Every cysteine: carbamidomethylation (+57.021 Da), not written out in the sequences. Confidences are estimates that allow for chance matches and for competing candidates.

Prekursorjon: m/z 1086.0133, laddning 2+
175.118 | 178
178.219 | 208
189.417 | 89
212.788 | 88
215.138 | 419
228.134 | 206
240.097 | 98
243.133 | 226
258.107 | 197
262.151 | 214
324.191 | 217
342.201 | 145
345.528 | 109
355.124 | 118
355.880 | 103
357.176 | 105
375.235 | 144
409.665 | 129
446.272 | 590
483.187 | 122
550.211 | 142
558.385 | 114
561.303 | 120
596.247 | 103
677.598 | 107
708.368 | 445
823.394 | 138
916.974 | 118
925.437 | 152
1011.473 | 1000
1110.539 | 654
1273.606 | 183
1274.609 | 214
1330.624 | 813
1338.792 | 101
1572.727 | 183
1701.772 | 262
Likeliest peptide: ELVQENQGYVSTDFDAISR
Est. probability: 99%
Runners-up: -
Modifications: none | Molecular formula: C93H143N25O35 | Monoisotopic mass: 2170.0178 Da | Precursor mass error: -2.7 ppm | Intensity explained: 79% | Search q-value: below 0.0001 | From protein: Sulfatase (Fjoh_4465, A5FBF2) | Residues: 250-268 | Observed mass: 2170.012 Da | Order not fixed by the main ion series: E1-L2, N6-Q7, S11-T12
Labelled peaks:
* 175.118 = y(1)
* 262.151 = y(2)
* 375.235 = y(3)
* 446.272 = y(4)
* 561.303 = y(5)
* 708.368 = y(6)
* 823.394 = y(7)
* 1011.473 = y(9)
* 1110.539 = y(10)
* 1273.606 = y(11)
* 1330.624 = y(12)
* 1572.727 = y(14)
* 1701.772 = y(15)
* 243.133 = b(2)
* 342.201 = b(3)
* 324.191 = b(3)-H2O
* 215.138 = a(2)
* 228.134 = int. VQ
* 240.097 = int. QE-H2O
* 258.107 = int. QE
* 357.176 = int. VQE
* 1274.609 = y(11) isotope

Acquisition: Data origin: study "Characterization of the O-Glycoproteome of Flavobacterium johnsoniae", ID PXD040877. Sample: Flavobacterium johnsoniae UW101. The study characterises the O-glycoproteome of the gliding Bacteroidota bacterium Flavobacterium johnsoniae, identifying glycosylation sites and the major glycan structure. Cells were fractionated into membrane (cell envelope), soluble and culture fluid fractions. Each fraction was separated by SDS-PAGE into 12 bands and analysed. Experimental condition: strain: UW101; extract: SDS-PAGE gel bands, trypsin digest. Enzyme used for proteolysis: trypsin. Acquisition instrument: Orbitrap Fusion Lumos.